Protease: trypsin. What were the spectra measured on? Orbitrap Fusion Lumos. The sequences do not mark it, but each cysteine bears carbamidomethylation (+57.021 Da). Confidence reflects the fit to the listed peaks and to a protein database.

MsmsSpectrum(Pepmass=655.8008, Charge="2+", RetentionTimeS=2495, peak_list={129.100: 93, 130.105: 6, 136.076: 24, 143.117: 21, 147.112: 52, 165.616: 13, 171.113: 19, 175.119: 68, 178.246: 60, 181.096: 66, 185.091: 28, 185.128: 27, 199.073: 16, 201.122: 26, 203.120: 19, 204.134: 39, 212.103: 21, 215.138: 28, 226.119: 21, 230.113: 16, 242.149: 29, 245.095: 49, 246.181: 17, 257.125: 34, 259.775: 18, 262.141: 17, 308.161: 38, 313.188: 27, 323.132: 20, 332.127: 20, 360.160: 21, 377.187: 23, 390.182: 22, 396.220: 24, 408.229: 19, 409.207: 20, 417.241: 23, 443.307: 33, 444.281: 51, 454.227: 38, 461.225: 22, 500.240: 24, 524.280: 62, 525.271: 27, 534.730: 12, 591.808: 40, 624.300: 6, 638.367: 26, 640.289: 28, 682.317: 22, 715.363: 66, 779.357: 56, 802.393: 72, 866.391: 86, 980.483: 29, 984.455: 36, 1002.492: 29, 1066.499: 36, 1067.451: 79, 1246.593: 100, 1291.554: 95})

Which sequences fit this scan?
* M(ox)PSLSPTM(ox)TEGK	0.99

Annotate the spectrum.
mz,ion
147.11,y1
181.10,b2-CH4SO
204.13,y2
245.10,b2
332.13,b3
390.18,y7^2
715.36,y7-CH4SO
779.36,y7
802.39,y8-CH4SO
866.39,y8
1066.50,y10

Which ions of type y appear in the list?
y1, y2, y7, y8 and y10.

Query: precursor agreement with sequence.
theoretical_mz=655.8020; error=-1.8 ppm.

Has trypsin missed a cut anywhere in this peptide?
Missed cleavages: none.

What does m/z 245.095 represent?
The peak at m/z 245.095 comes from b2, that is, the first 2 residues (MP), charge 1+.